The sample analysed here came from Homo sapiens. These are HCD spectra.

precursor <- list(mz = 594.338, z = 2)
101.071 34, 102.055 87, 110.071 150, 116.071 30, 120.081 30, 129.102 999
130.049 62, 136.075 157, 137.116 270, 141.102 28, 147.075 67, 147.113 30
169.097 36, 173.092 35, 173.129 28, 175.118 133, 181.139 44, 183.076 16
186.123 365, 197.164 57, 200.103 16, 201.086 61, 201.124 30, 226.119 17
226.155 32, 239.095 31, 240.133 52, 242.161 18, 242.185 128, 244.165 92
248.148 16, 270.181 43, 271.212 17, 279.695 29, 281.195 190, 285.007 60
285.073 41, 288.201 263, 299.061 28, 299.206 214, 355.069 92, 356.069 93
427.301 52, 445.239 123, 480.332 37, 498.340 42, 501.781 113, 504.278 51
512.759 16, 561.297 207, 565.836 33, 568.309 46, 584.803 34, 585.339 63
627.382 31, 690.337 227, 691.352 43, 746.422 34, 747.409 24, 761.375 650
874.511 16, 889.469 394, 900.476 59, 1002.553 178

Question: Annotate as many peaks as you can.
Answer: 175.118 [y1 +R], 288.201 [y2 +I], 504.278 [y4 +SE], 561.297 [y5 +G], 690.337 [y6 +E], 761.375 [y7 +A], 889.469 [y8 +K], 445.239 [y8^2+], 1002.553 [y9 +L], 501.781 [y9^2+], 186.123 [b2 +GK], 299.206 [b3 +L], 427.301 [b4 +K], 498.340 [b5 +A], 627.382 [b6 +E], 900.476 [b9 +GSE], 169.097 [b2-NH3], 281.195 [b3-H2O], 480.332 [b5-H2O], 271.212 [a3], 585.339 [precursor-H2O^2+], 173.092 [int AE-CO], 183.076 [int AE-H2O], 201.086 [int AE], 242.185 [int KL], 102.055 [immonium E]

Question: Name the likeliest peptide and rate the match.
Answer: GKLKAEGSEIR (prob. 99%)

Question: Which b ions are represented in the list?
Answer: b2, b3, b4, b5, b6 and b9.

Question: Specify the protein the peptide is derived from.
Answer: Protein disulfide-isomerase (P4HB, P07237), residues 68 to 78.

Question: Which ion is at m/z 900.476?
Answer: m/z 900.476, ion b9, the first 9 residues (GKLKAEGSE), charge 1+.

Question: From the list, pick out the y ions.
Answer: y1, y2, y4, y5, y6, y7, y8 and y9.